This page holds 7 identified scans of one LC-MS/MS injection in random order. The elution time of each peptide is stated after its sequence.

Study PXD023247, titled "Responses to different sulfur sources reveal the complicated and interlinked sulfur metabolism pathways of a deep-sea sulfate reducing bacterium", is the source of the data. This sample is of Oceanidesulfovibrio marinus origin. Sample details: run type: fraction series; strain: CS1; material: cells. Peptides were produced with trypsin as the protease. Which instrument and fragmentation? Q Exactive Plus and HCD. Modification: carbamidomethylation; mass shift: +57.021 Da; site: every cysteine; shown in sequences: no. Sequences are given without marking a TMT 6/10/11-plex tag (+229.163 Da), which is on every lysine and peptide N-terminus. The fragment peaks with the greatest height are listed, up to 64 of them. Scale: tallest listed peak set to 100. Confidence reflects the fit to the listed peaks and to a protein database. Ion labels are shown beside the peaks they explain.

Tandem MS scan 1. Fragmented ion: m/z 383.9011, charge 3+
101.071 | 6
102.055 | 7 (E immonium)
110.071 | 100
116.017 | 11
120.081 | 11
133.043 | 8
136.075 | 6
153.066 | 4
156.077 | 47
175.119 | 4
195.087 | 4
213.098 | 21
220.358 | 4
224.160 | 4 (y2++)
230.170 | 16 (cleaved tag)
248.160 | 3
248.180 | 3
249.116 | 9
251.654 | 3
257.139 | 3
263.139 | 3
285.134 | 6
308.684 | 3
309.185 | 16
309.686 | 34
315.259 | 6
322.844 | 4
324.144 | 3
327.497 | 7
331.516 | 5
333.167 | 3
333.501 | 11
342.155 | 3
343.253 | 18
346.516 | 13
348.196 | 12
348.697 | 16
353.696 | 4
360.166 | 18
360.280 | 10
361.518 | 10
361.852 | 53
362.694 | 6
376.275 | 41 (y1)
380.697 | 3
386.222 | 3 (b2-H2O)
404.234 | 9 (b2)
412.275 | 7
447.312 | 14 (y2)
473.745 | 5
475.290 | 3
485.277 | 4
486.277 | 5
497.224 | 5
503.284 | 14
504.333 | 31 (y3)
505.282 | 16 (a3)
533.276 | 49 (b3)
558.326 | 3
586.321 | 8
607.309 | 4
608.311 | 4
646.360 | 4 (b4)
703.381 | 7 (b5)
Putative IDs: {"SSELGAK": "98%"}
tR = 17.4 min

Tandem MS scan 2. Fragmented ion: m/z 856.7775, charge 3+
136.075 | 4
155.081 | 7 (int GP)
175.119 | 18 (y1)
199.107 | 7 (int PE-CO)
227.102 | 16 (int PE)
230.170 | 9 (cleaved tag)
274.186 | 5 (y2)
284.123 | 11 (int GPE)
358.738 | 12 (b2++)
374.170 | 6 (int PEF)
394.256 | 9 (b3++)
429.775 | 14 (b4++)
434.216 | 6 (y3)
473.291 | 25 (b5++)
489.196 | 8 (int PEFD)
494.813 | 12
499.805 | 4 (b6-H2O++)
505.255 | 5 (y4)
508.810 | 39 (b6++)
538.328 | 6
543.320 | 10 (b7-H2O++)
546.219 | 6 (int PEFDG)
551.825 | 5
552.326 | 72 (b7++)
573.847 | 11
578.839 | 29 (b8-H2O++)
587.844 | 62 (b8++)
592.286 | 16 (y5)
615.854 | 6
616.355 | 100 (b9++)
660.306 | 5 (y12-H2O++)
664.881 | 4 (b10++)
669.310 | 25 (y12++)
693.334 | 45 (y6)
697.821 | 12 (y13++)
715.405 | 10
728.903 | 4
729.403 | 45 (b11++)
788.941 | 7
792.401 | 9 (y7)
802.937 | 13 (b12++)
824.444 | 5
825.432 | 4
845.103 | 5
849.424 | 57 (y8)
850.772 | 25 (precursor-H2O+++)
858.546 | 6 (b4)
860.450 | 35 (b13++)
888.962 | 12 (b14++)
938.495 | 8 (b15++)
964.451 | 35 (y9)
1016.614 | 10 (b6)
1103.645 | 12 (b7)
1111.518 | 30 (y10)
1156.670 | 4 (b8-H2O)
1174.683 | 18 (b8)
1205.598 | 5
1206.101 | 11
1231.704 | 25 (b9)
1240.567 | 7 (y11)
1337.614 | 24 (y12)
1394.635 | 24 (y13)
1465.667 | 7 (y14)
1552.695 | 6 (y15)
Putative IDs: {"KEAASASAGPEFDGVTSACVR": "99%"}
tR = 27.3 min

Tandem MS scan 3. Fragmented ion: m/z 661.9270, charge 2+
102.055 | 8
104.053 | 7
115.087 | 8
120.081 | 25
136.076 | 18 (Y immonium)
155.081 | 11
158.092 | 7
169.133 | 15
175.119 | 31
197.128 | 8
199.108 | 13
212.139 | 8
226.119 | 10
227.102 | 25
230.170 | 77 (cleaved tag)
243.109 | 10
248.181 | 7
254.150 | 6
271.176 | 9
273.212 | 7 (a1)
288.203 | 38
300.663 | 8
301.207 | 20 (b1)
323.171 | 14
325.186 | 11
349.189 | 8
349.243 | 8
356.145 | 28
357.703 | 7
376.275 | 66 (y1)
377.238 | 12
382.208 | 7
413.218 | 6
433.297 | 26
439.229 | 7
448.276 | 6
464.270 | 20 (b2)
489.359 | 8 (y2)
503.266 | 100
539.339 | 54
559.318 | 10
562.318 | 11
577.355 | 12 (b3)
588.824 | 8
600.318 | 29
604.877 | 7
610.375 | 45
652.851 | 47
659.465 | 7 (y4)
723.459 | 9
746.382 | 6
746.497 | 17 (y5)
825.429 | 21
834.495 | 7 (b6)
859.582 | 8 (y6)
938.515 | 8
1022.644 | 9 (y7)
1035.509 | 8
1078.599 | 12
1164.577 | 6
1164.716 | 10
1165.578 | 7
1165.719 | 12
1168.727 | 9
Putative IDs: {"AYISGLLK": "99%"}
Likely also present: SADPPQIGPVQNMPEEIAYK/4 at m/z 661.35, with b3 503.266, y2 539.339, b4 600.318, y3 610.375, y4 723.459, b6 825.429, b7 938.515, y7 1078.599
tR = 44.3 min

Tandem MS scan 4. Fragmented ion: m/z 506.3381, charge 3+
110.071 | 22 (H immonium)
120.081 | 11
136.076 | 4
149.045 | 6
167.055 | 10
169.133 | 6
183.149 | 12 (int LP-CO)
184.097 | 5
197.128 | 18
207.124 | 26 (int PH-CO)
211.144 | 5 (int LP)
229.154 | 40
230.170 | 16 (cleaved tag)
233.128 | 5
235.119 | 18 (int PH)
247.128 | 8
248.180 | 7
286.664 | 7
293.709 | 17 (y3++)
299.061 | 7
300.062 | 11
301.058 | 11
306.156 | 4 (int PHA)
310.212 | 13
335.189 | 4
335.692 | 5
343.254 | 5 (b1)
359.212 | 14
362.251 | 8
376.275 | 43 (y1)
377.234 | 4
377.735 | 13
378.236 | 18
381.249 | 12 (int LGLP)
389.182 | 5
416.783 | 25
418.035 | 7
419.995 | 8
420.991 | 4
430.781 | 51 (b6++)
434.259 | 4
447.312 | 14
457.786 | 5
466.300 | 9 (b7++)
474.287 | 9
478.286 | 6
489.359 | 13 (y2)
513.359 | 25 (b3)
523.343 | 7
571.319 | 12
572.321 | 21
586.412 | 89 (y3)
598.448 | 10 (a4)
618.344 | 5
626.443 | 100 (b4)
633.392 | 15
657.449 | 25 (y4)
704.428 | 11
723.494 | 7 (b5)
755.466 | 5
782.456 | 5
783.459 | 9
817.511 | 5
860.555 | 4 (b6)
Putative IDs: {"LLGLPHAPLK": "99%"}
tR = 42.8 min

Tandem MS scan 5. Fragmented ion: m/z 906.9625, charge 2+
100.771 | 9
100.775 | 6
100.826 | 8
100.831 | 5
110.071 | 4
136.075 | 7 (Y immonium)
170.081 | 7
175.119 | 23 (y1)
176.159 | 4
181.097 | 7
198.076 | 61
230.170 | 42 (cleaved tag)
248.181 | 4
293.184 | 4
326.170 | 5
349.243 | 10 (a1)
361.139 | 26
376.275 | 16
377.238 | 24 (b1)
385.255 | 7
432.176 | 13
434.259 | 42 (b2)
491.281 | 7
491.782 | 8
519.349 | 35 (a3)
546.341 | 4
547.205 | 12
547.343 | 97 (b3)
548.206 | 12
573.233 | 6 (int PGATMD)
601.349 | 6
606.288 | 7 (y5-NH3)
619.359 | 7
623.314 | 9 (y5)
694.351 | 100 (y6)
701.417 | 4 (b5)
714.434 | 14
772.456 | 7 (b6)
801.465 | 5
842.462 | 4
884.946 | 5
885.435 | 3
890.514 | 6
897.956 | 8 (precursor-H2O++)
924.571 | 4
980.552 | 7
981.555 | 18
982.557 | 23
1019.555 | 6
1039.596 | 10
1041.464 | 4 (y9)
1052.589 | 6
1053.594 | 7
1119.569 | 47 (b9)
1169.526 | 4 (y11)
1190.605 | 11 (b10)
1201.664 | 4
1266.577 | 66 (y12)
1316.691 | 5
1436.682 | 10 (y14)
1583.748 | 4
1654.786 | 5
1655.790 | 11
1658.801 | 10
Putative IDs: {"FGLPGATMDAPSYTR": "99%"}
tR = 42.3 min

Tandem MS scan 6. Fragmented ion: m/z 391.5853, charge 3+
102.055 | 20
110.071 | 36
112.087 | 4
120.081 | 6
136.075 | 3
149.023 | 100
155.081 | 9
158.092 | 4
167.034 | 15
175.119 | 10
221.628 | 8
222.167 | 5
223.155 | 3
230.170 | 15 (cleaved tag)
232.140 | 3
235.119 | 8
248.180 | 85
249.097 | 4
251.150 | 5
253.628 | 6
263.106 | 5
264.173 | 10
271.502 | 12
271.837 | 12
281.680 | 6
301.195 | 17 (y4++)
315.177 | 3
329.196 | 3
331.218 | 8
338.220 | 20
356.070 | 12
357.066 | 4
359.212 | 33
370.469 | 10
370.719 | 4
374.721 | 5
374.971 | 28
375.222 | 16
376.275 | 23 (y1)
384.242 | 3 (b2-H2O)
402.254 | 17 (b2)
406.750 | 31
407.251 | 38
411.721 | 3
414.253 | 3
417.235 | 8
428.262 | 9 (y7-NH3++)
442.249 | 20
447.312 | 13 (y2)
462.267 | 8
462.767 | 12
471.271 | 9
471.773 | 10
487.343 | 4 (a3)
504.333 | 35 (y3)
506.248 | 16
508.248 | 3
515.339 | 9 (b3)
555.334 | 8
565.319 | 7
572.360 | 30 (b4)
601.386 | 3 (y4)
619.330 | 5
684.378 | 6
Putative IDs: {"ATLGPGAK": "99%"}
tR = 21.9 min

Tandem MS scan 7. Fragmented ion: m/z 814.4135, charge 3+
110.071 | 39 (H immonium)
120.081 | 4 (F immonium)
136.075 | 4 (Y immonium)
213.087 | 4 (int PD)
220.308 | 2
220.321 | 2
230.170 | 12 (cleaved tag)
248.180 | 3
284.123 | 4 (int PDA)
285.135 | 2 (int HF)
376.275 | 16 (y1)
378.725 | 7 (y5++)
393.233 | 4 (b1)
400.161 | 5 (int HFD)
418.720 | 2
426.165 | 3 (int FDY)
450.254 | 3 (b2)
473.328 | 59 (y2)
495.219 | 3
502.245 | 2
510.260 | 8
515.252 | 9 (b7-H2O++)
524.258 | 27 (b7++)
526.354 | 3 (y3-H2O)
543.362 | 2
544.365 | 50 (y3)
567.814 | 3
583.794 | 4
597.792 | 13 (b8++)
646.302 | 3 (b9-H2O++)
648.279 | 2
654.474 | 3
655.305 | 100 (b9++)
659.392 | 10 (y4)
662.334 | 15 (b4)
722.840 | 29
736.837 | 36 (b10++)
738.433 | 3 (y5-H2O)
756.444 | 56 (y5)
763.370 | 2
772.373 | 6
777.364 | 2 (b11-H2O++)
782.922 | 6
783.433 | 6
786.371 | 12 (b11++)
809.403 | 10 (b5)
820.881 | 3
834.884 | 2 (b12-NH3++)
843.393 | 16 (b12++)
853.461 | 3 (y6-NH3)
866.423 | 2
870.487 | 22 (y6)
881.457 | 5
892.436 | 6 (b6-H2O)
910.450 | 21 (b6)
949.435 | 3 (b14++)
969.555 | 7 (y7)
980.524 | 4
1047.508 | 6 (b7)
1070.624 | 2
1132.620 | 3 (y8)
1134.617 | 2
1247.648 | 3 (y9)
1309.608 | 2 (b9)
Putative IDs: {"YGPDFTHFDYVNPDAPK": "99%"}
tR = 41.6 min